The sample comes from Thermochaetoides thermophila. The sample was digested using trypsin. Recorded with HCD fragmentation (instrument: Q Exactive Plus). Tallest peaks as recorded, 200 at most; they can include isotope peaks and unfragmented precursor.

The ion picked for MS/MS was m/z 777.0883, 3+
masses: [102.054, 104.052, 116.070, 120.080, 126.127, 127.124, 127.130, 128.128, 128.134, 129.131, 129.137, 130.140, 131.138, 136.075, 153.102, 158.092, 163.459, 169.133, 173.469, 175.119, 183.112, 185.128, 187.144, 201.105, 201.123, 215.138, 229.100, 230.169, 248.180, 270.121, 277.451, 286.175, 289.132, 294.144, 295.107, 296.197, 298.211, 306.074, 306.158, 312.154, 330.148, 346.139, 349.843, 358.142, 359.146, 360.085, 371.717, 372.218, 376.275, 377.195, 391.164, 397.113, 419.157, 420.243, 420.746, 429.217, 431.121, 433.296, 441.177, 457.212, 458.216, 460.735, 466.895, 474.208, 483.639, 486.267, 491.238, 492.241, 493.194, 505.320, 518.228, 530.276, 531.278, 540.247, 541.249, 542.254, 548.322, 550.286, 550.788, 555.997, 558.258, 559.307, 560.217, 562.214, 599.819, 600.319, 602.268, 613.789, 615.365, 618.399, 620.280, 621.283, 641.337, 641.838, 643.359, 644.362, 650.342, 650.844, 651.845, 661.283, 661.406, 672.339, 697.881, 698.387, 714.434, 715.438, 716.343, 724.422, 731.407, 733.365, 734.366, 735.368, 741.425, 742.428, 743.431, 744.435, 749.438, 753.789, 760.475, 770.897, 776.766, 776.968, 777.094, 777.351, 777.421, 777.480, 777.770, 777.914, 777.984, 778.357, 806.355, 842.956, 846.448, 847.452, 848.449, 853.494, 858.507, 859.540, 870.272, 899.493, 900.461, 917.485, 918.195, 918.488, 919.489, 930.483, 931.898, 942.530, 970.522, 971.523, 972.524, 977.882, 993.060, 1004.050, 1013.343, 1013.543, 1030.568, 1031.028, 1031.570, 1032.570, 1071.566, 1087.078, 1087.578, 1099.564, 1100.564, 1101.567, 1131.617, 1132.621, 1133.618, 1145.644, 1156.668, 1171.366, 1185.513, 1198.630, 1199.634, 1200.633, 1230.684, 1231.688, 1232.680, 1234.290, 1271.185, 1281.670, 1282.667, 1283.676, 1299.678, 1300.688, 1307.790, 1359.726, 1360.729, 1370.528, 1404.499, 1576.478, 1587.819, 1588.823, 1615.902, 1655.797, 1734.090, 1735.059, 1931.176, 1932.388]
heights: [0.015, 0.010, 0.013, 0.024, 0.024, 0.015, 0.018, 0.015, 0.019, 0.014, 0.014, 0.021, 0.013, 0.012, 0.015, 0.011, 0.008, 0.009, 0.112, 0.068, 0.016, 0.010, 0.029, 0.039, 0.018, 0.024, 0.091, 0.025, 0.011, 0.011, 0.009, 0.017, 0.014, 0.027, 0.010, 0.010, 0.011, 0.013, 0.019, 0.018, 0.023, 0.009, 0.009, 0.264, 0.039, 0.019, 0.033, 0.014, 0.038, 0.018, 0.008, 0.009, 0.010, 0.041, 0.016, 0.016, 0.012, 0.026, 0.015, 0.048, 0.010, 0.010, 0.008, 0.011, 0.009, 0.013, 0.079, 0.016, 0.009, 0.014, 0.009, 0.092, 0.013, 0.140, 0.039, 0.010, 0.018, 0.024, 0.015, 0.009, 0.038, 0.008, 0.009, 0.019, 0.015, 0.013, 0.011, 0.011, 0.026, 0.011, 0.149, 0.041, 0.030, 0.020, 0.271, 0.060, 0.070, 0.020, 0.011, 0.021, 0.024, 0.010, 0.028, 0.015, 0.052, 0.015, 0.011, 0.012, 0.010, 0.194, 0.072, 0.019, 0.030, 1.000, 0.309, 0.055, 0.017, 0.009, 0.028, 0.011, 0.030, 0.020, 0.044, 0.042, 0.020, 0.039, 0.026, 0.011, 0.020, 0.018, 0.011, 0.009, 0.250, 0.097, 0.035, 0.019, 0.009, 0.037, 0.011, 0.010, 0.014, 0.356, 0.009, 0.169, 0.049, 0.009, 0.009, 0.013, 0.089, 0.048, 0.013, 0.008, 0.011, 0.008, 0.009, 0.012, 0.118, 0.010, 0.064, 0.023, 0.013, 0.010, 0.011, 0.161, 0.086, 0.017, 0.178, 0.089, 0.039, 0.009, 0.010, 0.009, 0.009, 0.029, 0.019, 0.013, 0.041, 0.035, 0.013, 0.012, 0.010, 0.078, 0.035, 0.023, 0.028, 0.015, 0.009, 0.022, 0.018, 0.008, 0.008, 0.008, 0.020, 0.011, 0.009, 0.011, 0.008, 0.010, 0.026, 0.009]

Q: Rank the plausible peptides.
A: [TMT6plex]-NGEIVPMEVTIALLENAMR [99%]

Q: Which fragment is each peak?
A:
mz,ion
175.119,y1
306.158,y2
377.195,y3
491.238,y4
620.280,y5
733.365,y6
846.448,y7
917.485,y8
1030.568,y9
1131.617,y10
1230.684,y11
1359.726,y12
1587.819,y14
530.276,b3
643.359,b4
742.428,b5
970.522,b7
1099.564,b8
1198.630,b9
1299.678,b10
158.092,y1-NH3
289.132,y2-NH3
474.208,y4-NH3
602.268,y5-H2O
716.343,y6-NH3
900.461,y8-NH3
1013.543,y9-NH3
724.422,b5-H2O
1281.670,b10-H2O
615.365,a4
714.434,a5
942.530,a7
1071.566,a8
183.112,internal-VT-H2O
185.128,internal-IA
187.144,internal-TI-CO
201.105,internal-PM-CO
201.123,internal-VT
215.138,internal-TI
229.100,internal-PM
286.175,internal-TIA
298.211,internal-IAL
358.142,internal-PME
457.212,internal-VPME
558.258,internal-PMEVT
102.054,E immonium
104.052,M immonium
230.169,whole tag
126.127,tag reporter
127.124,tag reporter
127.130,tag reporter
128.128,tag reporter
128.134,tag reporter
129.131,tag reporter
129.137,tag reporter
130.140,tag reporter
131.138,tag reporter
359.146,internal-PME 13C
458.216,internal-VPME 13C
492.241,y4 13C
531.278,b3 13C
621.283,y5 13C
644.362,b4 13C
715.438,a5 13C
734.366,y6 13C
735.368,y6 13C2
743.431,b5 13C
744.435,b5 13C2
847.452,y7 13C
848.449,y7 13C2
918.488,y8 13C
919.489,y8 13C2
971.523,b7 13C
972.524,b7 13C2
1031.570,y9 13C
1032.570,y9 13C2
1100.564,b8 13C
1101.567,b8 13C2
1132.621,y10 13C
1133.618,y10 13C2
1199.634,b9 13C
1200.633,b9 13C2
1231.688,y11 13C
1282.667,b10-H2O 13C
1283.676,b10-H2O 13C2
1300.688,b10 13C
1360.729,y12 13C
1588.823,y14 13C